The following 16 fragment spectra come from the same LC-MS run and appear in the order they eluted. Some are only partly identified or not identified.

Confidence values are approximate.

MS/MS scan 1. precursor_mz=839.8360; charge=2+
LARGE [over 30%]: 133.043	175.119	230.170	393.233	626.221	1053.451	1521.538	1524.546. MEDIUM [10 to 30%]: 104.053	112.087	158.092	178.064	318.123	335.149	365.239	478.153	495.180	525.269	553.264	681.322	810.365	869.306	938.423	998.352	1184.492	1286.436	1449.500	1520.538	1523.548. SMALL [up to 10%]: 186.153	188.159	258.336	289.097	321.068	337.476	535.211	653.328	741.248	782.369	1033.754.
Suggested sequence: [TMT6plex]-YC[Carbamidomethyl]QEQDMC[Carbamidomethyl]C[Carbamidomethyl]R
Assignment confidence: high
Share of listed intensity explained: 79%
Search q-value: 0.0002
From protein: Tubulointerstitial nephritis antigen-like (Tinagl1, Q99JR5)
Location: 46-55
Species: Mus musculus
Peak labels: y1 (175.119), y2 (335.149), y3 (495.180), y4 (626.221), y5 (741.248), y6 (869.306), y7 (998.352), y9 (1286.436), b1 (393.233), b2 (553.264), b3 (681.322), b4 (810.365), b5 (938.423), b6 (1053.451), b7 (1184.492), y1-NH3 (158.092), y2-NH3 (318.123), y3-NH3 (478.153), a1 (365.239), a2 (525.269), a3 (653.328), a4 (782.369), int. C[Carbamidomethyl]Q (289.097), int. C[Carbamidomethyl]C[Carbamidomethyl] (321.068), Imm-M (104.053), Imm-R-NH3 (112.087), Imm-C(cam) (133.043), whole tag (230.170)

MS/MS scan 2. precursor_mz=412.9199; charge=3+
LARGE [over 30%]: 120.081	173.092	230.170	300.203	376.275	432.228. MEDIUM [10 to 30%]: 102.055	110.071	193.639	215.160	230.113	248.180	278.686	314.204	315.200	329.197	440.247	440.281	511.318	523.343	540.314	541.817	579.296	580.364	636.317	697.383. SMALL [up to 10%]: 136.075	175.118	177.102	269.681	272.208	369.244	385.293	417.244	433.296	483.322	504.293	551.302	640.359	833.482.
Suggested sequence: [TMT6plex]-RAAEGFK[TMT6plex]
Assignment confidence: high
Share of listed intensity explained: 45%
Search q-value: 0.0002
From protein: Protein disulfide-isomerase (P4hb, P09103)
Location: 279-285
Species: Mus musculus
Peak labels: y1 (376.275), y2 (523.343), y3 (580.364), b1++ (193.639), b4++ (329.197), b2-NH3 (440.281), b3-NH3 (511.318), b4-NH3 (640.359), b5-NH3 (697.383), Imm-E (102.055), Imm-F (120.081), whole tag (230.170)

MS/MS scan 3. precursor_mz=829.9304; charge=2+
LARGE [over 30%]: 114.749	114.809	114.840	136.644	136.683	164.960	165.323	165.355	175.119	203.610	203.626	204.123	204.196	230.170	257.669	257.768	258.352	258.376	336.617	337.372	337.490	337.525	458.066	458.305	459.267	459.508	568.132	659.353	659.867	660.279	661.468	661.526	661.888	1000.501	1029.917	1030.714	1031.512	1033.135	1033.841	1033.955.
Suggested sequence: [TMT6plex]-ASAAEGSEASPPSLR
Assignment confidence: low
Peak labels: y1 (175.119), y10 (1000.501), b3 (459.267), b5 (659.353), whole tag (230.170)

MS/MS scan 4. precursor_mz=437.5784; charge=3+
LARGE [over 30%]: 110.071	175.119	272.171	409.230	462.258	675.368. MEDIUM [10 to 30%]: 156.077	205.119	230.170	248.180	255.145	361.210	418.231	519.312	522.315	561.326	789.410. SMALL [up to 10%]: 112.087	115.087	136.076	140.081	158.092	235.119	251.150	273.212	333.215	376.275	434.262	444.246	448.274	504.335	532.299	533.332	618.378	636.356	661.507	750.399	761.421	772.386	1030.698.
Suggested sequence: [TMT6plex]-MTVNNLHPR
Assignment confidence: high
Share of listed intensity explained: 83%
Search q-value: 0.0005
From protein: Polymerase delta-interacting protein 3 (Poldip3, Q8BG81)
Location: 282-290
Species: Mus musculus
Peak labels: y1 (175.119), y2 (272.171), y3 (409.230), y3++ (205.119), y4 (522.315), y5 (636.356), y6 (750.399), b1 (361.210), b2 (462.258), b3 (561.326), b4 (675.368), b5 (789.410), y1-NH3 (158.092), y2-NH3 (255.145), b2-H2O (444.246), b5-NH3 (772.386), a1 (333.215), a2 (434.262), a3 (533.332), a5 (761.421), int. HP (235.119), int. LH (251.150), Imm-H (110.071), Imm-R-NH3 (112.087), whole tag (230.170)

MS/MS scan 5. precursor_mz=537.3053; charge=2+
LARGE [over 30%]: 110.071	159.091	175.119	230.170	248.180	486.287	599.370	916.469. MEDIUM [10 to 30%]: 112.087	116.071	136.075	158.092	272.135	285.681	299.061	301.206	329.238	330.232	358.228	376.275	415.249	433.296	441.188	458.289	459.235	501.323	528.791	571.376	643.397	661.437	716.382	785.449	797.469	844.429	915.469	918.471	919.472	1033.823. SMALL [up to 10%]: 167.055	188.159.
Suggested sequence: [TMT6plex]-QGALWNR
Assignment confidence: high
Share of listed intensity explained: 57%
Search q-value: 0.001
From protein: VIP36-like protein (Lman2l, P59481)
Location: 94-100
Species: Mus musculus
Peak labels: y1 (175.119), y6 (716.382), b1 (358.228), b2 (415.249), b3 (486.287), b4 (599.370), b5 (785.449), y1-NH3 (158.092), y2-NH3 (272.135), a1 (330.232), a3 (458.289), a4 (571.376), prec-NH3++ (528.791), Imm-R-NH3 (112.087), Imm-W (159.091), whole tag (230.170)

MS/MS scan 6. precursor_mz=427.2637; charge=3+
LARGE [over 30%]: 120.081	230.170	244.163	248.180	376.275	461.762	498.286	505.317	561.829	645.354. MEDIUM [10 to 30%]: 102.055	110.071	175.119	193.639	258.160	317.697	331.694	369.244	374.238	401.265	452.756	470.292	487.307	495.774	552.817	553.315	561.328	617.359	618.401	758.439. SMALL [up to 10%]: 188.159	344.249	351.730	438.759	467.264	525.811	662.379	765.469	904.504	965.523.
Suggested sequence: [TMT6plex]-ALM[Oxidation]TIEK[TMT6plex]
Assignment confidence: fairly high
Share of listed intensity explained: 33%
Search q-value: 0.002
From protein: RB1-inducible coiled-coil protein 1 (Rb1cc1, Q9ESK9)
Location: 1123-1129
Species: Mus musculus
Peak labels: y1 (376.275), y2 (505.317), y3 (618.401), b3 (561.328), b4 (662.379), b6 (904.504), y2-H2O (487.307), Imm-E (102.055), whole tag (230.170)

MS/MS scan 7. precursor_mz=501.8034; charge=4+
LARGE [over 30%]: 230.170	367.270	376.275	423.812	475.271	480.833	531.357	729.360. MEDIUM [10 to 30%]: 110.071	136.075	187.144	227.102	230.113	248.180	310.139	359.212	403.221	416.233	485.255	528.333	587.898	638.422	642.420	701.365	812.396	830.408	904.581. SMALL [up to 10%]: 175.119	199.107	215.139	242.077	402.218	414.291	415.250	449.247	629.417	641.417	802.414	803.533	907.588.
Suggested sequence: [TMT6plex]-EGSPETLTNLK[TMT6plex]K[TMT6plex]
Assignment confidence: high
Share of listed intensity explained: 75%
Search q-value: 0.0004
From protein: Very-long-chain (3R)-3-hydroxyacyl-CoA dehydratase 3 (Hacd3, Q8K2C9)
Location: 136-147
Species: Mus musculus
Peak labels: y1 (376.275), y2++ (367.270), y3++ (423.812), y4++ (480.833), y5++ (531.357), y6++ (587.898), y7++ (638.422), b1 (359.212), b2 (416.233), b5 (729.360), b6 (830.408), y7-H2O++ (629.417), b3-H2O (485.255), b6-H2O (812.396), a3 (475.271), a5 (701.365), a6 (802.414), int. TL-CO (187.144), int. PE-CO (199.107), int. TL (215.139), int. PE (227.102), whole tag (230.170)

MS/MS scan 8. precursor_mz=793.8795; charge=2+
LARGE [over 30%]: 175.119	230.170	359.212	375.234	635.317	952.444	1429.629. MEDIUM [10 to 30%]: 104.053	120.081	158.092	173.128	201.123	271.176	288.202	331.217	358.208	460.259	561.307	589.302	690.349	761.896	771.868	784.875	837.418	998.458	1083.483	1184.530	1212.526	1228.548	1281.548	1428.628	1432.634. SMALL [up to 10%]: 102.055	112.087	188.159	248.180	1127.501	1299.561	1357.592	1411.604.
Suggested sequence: [TMT6plex]-ETETFDMESLR
Assignment confidence: high
Share of listed intensity explained: 86%
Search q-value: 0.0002
From protein: Serine/threonine-protein kinase TAO3 (Taok3, Q8BYC6)
Location: 871-881
Species: Mus musculus
Peak labels: y1 (175.119), y2 (288.202), y3 (375.234), y5 (635.317), y8 (998.458), y9 (1127.501), y10 (1228.548), b1 (359.212), b2 (460.259), b3 (589.302), b4 (690.349), b5 (837.418), b6 (952.444), b7 (1083.483), b8 (1212.526), b9 (1299.561), y1-NH3 (158.092), y2-NH3 (271.176), y3-NH3 (358.208), b9-H2O (1281.548), a1 (331.217), a3 (561.307), a8 (1184.530), prec-H2O++ (784.875), int. SL-CO (173.128), int. SL (201.123), Imm-E (102.055), Imm-M (104.053), Imm-R-NH3 (112.087), Imm-F (120.081), whole tag (230.170)

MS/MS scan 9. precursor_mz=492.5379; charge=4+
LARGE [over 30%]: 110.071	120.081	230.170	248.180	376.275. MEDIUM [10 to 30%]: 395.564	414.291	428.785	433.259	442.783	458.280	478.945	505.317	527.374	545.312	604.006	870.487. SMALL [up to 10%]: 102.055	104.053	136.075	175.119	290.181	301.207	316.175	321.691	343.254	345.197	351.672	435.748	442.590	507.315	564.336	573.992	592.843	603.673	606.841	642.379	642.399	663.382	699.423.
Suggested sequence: [TMT6plex]-VTDPQLEVTLHEK[TMT6plex]
Assignment confidence: fairly high
Share of listed intensity explained: 41%
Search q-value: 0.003
From protein: Platelet-derived growth factor receptor beta (Pdgfrb, P05622)
Location: 150-162
Species: Mus musculus
Peak labels: y1 (376.275), y2 (505.317), y3 (642.379), y3++ (321.691), y9++ (663.382), y9+++ (442.590), b3 (545.312), Imm-E (102.055), Imm-H (110.071), whole tag (230.170)

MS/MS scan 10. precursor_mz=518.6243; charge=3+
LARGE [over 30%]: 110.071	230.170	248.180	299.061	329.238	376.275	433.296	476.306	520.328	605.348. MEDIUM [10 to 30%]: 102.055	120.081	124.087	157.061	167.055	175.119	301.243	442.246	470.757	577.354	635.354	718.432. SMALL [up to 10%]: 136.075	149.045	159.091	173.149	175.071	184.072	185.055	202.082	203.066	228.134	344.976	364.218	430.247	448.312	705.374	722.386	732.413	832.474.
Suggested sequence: [TMT6plex]-VFELNSDSGK[TMT6plex]
Assignment confidence: high
Share of listed intensity explained: 70%
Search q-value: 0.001
From protein: BSD domain-containing protein 1 (Bsdc1, Q80Y55)
Location: 364-373
Species: Mus musculus
Peak labels: y1 (376.275), y2 (433.296), y3 (520.328), y4 (635.354), y5 (722.386), b1 (329.238), b2 (476.306), b3 (605.348), b4 (718.432), b5 (832.474), a1 (301.243), a2 (448.312), a3 (577.354), int. SD-CO (175.071), int. NS-H2O (184.072), int. SD-H2O (185.055), int. NS (202.082), int. SD (203.066), int. LN (228.134), Imm-E (102.055), Imm-F (120.081), whole tag (230.170)

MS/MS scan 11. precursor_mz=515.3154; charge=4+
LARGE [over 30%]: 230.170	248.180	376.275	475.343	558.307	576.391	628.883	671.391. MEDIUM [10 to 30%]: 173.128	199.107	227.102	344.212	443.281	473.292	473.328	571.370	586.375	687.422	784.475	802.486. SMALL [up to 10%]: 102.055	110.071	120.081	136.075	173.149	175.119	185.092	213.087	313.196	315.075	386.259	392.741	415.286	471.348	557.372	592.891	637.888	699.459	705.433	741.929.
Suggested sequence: [TMT6plex]-NVDILK[TMT6plex]DPETVK[TMT6plex]
Assignment confidence: high
Share of listed intensity explained: 79%
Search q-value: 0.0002
From protein: Exportin-1 (Xpo1, Q6P5F9)
Location: 675-686
Species: Mus musculus
Peak labels: y1 (376.275), y2 (475.343), y3 (576.391), y4 (705.433), y5 (802.486), y7++ (637.888), b1 (344.212), b2 (443.281), b3 (558.307), b4 (671.391), b5 (784.475), b6++ (571.370), b7++ (628.883), b9++ (741.929), y4-H2O (687.422), y5-H2O++ (392.741), a2 (415.286), int. DP-CO (185.092), int. PE-CO (199.107), int. DP (213.087), int. PE (227.102), int. LK[TMT6plex] (471.348), int. K[TMT6plex]D (473.292), int. LK[TMT6plex]D (586.375), int. DILK[TMT6plex] (699.459), Imm-E (102.055), whole tag (230.170)

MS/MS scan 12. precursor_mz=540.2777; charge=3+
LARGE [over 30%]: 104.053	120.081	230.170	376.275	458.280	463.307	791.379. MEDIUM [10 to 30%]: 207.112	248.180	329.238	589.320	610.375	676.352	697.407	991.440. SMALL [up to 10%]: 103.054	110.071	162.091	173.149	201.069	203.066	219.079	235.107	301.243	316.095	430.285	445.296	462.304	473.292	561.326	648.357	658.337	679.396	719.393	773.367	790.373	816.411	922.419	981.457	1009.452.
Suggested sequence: [TMT6plex]-VEMSDMSFSK[TMT6plex]
Assignment confidence: high
Share of listed intensity explained: 92%
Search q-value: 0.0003
From protein: Beta-2-microglobulin (B2m, P01887)
Location: 69-78
Species: Mus musculus
Peak labels: y1 (376.275), y2 (463.307), y3 (610.375), y4 (697.407), b1 (329.238), b2 (458.280), b3 (589.320), b4 (676.352), b5 (791.379), b6 (922.419), b7 (1009.452), y2-H2O (445.296), y4-H2O (679.396), b4-H2O (658.337), b5-H2O (773.367), b7-H2O (991.440), a1 (301.243), a2 (430.285), a3 (561.326), a4 (648.357), a7 (981.457), int. MS-H2O (201.069), int. SD (203.066), int. SF-CO (207.112), int. MS (219.079), int. SF (235.107), Imm-M (104.053), Imm-F (120.081), whole tag (230.170)

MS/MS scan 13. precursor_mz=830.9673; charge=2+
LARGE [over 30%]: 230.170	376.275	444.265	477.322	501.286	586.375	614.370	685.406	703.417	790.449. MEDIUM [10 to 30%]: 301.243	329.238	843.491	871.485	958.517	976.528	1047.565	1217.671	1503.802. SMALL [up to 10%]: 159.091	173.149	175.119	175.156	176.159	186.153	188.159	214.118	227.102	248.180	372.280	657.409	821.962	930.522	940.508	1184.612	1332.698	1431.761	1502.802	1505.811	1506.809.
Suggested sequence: [TMT6plex]-VDGIAWSPETK[TMT6plex]
Assignment confidence: high
Share of listed intensity explained: 89%
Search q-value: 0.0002
From protein: Nucleoporin Nup37 (Nup37, Q9CWU9)
Location: 75-85
Species: Mus musculus
Peak labels: y1 (376.275), y2 (477.322), y4 (703.417), y5 (790.449), y6 (976.528), y7 (1047.565), y9 (1217.671), y10 (1332.698), b1 (329.238), b2 (444.265), b3 (501.286), b4 (614.370), b5 (685.406), b6 (871.485), b7 (958.517), b9 (1184.612), b7-H2O (940.508), a1 (301.243), a4 (586.375), a5 (657.409), a6 (843.491), a7 (930.522), prec-H2O++ (821.962), int. PE (227.102), Imm-W (159.091), whole tag (230.170)

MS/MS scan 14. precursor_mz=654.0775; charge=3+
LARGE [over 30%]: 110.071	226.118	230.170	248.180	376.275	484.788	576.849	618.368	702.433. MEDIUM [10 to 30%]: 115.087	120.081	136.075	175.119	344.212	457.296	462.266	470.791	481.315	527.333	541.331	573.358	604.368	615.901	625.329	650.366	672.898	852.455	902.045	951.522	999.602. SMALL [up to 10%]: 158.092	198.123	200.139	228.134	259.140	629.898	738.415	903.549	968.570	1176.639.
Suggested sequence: [TMT6plex]-NLFK[TMT6plex]PSLPTQK[TMT6plex]
Assignment confidence: high
Share of listed intensity explained: 28%
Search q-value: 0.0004
From protein: GDH/6PGL endoplasmic bifunctional protein (H6pd, Q8CFX1)
Location: 414-424
Species: Mus musculus
Peak labels: y1 (376.275), y4 (702.433), y7 (999.602), b1 (344.212), b2 (457.296), b3 (604.368), b4++ (481.315), b6++ (573.358), b7++ (629.898), Imm-F (120.081), whole tag (230.170)

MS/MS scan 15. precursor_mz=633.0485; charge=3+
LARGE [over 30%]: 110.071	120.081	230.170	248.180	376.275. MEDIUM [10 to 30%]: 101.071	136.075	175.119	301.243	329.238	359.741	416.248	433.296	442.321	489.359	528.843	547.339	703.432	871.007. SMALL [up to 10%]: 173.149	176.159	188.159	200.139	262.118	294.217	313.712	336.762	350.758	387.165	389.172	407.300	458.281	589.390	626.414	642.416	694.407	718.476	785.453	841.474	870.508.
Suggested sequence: [TMT6plex]-VLFNITFDSVK[TMT6plex]R
Assignment confidence: high
Share of listed intensity explained: 39%
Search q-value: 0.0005
From protein: Chaperone Ric-8A (Ric8a, Q3TIR3)
Location: 226-237
Species: Mus musculus
Peak labels: y1 (175.119), y4 (718.476), y4++ (359.741), b1 (329.238), b2 (442.321), b3 (589.390), b4 (703.432), a1 (301.243), Imm-F (120.081), whole tag (230.170)

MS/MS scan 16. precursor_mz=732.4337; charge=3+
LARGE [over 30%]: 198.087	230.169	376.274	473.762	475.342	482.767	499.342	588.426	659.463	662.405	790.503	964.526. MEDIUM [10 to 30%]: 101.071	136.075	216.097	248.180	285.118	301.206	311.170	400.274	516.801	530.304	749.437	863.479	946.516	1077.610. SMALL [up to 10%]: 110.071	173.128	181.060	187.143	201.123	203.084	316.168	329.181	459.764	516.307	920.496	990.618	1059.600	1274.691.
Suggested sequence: [TMT6plex]-AVVYSNTIQSIMAIVK[TMT6plex]
Assignment confidence: high
Share of listed intensity explained: 83%
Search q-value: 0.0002
From protein: Guanine nucleotide-binding protein G(i) subunit alpha-2 (Gnai2, P08752)
Location: 71-86
Species: Mus musculus
Peak labels: y1 (376.274), y2 (475.342), y3 (588.426), y4 (659.463), y5 (790.503), y7 (990.618), b1 (301.206), b2 (400.274), b3 (499.342), b4 (662.405), b5 (749.437), b6 (863.479), b7 (964.526), b8 (1077.610), b7-H2O (946.516), b8-H2O (1059.600), b10-H2O (1274.691), int. SI-CO (173.128), int. NT-H2O (198.087), int. SI (201.123), int. MA (203.084), int. NT (216.097), int. NTI-H2O (311.170), int. IMA (316.168), int. NTI (329.181), Imm-Q (101.071), Imm-Y (136.075), whole tag (230.169)

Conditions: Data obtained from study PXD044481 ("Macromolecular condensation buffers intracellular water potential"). The specimen is from Mus musculus. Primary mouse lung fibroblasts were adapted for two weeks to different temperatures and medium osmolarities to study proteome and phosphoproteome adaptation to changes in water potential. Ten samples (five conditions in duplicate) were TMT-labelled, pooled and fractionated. Lysis in urea, Lys-C/trypsin digestion, TMT10plex labelling, pooled, basic pH reverse-phase fractionation into 18 fractions, nanoLC-MS/MS on Q Exactive Plus, data-dependent acquisition. Sample conditions: material: primary lung fibroblasts; tmt channels: control, hypoosmotic, hyperosmotic, low temperature, high temperature (duplicates) mixed in one run. The peptides result from digestion with trypsin. Which fragmentation method? HCD.